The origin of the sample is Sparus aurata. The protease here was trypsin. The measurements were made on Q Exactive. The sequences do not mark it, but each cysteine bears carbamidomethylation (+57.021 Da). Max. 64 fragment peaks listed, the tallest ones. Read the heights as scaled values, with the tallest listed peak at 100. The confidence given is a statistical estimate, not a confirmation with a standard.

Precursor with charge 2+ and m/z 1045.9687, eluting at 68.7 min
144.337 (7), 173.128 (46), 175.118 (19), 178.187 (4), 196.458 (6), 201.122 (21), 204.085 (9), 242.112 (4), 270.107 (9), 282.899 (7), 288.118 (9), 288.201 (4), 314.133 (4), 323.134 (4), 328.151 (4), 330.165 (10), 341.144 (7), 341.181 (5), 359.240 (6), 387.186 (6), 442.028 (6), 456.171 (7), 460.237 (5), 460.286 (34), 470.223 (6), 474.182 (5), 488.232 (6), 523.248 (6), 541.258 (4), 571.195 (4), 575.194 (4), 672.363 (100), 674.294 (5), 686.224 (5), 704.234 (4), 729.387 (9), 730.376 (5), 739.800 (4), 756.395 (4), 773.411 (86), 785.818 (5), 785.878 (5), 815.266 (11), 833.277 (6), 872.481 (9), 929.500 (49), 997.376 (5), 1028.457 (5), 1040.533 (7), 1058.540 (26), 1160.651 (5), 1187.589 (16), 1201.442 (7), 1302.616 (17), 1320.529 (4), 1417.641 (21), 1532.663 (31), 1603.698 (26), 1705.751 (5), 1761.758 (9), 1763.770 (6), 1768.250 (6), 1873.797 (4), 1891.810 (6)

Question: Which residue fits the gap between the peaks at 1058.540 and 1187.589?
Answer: Taking the difference yields 129.049, in agreement with glutamate (E), residue mass 129.043.

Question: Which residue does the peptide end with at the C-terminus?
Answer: Arginine, R.

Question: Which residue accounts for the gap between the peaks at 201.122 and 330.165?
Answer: Delta = 129.043; match: glutamate (E) (residue mass 129.043).

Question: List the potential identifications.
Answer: SIEGTADDDEEGVTPDTAIR
Assignment confidence: almost certain, 99%

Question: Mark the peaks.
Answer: 672.363 y6, 773.411 y7, 929.500 y9, 173.128 a2, 460.286 y4, 1532.663 y14, 1603.698 y15, 1058.540 y10, 201.122 b2, 1417.641 y13, 175.118 y1, 1302.616 y12, 1187.589 y11, 330.165 b3, 270.107 internal EGT-H2O, 1761.758 y17, 288.118 internal EGT, 872.481 y8, 1040.533 y10-H2O, 1201.442 b12-H2O, 470.223 b5-H2O, 387.186 b4, 488.232 b5, 359.240 y3, 460.237 a5, 674.294 b7, 314.133 internal TPD, 1873.797 y18-NH3, 541.258 b6-H2O, 288.201 y2

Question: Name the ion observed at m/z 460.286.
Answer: m/z 460.286 corresponds to y4, i.e. the last 4 residues (TAIR), charge 1+.

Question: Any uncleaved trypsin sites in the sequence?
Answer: No, none.

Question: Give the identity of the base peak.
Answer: Peak m/z 672.363 -> y6: the last 6 residues (PDTAIR), charge 1+.